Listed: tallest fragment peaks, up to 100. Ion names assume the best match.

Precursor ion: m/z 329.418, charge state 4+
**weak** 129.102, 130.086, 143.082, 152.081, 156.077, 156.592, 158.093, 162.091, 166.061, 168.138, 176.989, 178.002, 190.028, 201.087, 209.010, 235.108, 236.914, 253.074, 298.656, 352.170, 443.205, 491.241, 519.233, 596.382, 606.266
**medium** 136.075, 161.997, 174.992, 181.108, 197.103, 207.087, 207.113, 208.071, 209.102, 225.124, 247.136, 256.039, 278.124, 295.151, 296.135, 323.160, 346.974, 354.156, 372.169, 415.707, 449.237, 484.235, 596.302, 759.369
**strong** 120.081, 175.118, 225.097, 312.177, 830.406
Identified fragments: 175.12 (y1); 312.18 (y2); 156.59 (y2 2+); 449.24 (y3); 225.12 (y3 2+); 596.30 (y4); 298.66 (y4 2+); 759.37 (y5); 830.41 (y6); 415.71 (y6 2+); 484.24 (y7 2+); 323.16 (y7 3+); 352.17 (y8 3+); 158.09 (y1-NH3); 295.15 (y2-NH3); 519.23 (y8-NH3 2+); 181.11 (internal HA-CO); 197.10 (internal SH-CO); 207.09 (internal SH-H2O); 207.11 (internal FS-CO); 209.10 (internal HA); 225.10 (internal SH); 235.11 (internal FS); 278.12 (internal SHA-H2O); 296.14 (internal SHA); 354.16 (internal FSH-H2O); 372.17 (internal FSH); 443.21 (internal FSHA); 120.08 (Imm-F); 136.08 (Imm-Y)
Potential peptides:
  IFSHAYFHHR 0.99
Modifications: none; Formula: C63H83N19O13; Calculated mass: 1313.6418 Da; Intensity explained: 78%; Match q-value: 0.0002

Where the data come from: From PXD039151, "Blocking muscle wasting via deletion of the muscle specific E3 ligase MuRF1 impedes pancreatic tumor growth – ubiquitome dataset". Species: Mus musculus. Sample details: material: tibialis anterior muscle (pooled); extract: diGly (K-ε-GG) ubiquitin remnant peptide enrichment. Cleavage enzyme: trypsin. Spectra from Orbitrap Fusion Lumos, fragmentation method HCD.